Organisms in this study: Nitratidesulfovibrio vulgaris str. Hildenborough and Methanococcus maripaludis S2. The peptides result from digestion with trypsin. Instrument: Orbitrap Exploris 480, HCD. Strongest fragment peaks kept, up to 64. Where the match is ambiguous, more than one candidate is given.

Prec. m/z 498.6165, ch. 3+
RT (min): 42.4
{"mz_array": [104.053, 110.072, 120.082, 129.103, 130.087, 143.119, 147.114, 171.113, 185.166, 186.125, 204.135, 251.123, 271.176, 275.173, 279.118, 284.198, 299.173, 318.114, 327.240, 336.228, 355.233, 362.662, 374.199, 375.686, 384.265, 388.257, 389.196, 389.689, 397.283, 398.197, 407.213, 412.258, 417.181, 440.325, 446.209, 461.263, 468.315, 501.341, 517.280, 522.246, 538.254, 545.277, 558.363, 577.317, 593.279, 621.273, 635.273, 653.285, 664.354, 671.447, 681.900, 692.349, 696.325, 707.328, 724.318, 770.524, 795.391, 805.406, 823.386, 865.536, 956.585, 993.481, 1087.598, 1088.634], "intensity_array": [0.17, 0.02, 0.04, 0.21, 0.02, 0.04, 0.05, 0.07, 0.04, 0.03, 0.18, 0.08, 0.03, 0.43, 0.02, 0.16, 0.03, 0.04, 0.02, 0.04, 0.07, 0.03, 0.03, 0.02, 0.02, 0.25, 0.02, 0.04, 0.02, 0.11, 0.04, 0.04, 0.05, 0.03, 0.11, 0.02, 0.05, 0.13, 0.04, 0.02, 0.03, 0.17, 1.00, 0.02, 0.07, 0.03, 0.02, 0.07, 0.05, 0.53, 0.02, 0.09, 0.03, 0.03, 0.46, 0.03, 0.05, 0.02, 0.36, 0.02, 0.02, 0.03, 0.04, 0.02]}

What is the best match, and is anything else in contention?
#1 MFKMDAVLGLIAGK (near certain)

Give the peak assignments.
147.114 -> y1 +K, 204.135 -> y2 +G, 275.173 -> y3 +A, 388.257 -> y4 +I, 501.341 -> y5 +L, 558.363 -> y6 +G, 671.447 -> y7 +L, 336.228 -> y7++, 770.524 -> y8 +V, 956.585 -> y10 +DA, 681.900 -> y13++ +FKM, 279.118 -> b2 +MF, 407.213 -> b3 +K, 538.254 -> b4 +M, 653.285 -> b5 +D, 724.318 -> b6 +A, 362.662 -> b6++, 823.386 -> b7 +V, 129.103 -> y1-H2O, 130.087 -> y1-NH3, 186.125 -> y2-H2O, 635.273 -> b5-H2O, 545.277 -> b10-NH3++, 251.123 -> a2, 696.325 -> a6, 795.391 -> a7, 143.119 -> AV-CO internal, 171.113 -> AV internal, 284.198 -> AVL internal, 318.114 -> MDA internal, 355.233 -> GLIA internal, 397.283 -> LGLI internal, 417.181 -> MDAV internal, 446.209 -> KMDA internal, 104.053 -> imm. M, 120.082 -> imm. F